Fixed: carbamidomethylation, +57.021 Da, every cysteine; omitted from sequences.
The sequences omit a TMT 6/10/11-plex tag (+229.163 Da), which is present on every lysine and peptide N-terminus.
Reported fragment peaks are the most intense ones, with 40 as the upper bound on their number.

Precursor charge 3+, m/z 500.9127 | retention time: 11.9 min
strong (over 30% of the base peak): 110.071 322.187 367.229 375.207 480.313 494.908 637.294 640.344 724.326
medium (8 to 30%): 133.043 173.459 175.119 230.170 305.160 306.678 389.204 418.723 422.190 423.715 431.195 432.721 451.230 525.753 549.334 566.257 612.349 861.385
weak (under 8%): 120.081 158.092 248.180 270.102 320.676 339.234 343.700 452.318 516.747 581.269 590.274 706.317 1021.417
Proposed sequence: HLCHSADEFR, near certain
PTMs: only the fixed ones | Formula: C61[13C]4H98N19[15N]O19S | Mass error: +1.4 ppm | Organism: Homo sapiens | Measured neutral mass: 1499.716 Da | Residues the ladder does not order: none
Peak identities:
| m/z | ion |
|---|---|
| 110.071 | H immonium |
| 120.081 | F immonium |
| 133.043 | C(cam) immonium |
| 158.092 | y1-NH3 |
| 175.119 | y1 |
| 230.170 | tag ion |
| 305.160 | y2-NH3 |
| 320.676 | b3 2+ |
| 322.187 | y2 |
| 339.234 | a1 |
| 367.229 | b1 |
| 389.204 | b4 2+ |
| 422.190 | y7-H2O 2+ |
| 423.715 | b5-H2O 2+ |
| 431.195 | y7 2+ |
| 432.721 | b5 2+ |
| 451.230 | y3 |
| 452.318 | a2 |
| 480.313 | b2 |
| 494.908 | parent-H2O 3+ |
| 516.747 | b7-H2O 2+ |
| 525.753 | b7 2+ |
| 566.257 | y4 |
| 581.269 | b8-H2O 2+ |
| 590.274 | b8 2+ |
| 612.349 | a3 |
| 637.294 | y5 |
| 640.344 | b3 |
| 706.317 | y6-H2O |
| 724.326 | y6 |
| 861.385 | y7 |
| 1021.417 | y8 |

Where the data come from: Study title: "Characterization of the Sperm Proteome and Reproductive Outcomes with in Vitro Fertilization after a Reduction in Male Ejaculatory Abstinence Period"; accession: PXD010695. The sample was taken from Homo sapiens. Conditions of this sample: material: sperm from semen; clinical group: normal. Protein digestion was performed with trypsin. Mass spectrometer: Orbitrap Fusion. Fragmentation method: HCD.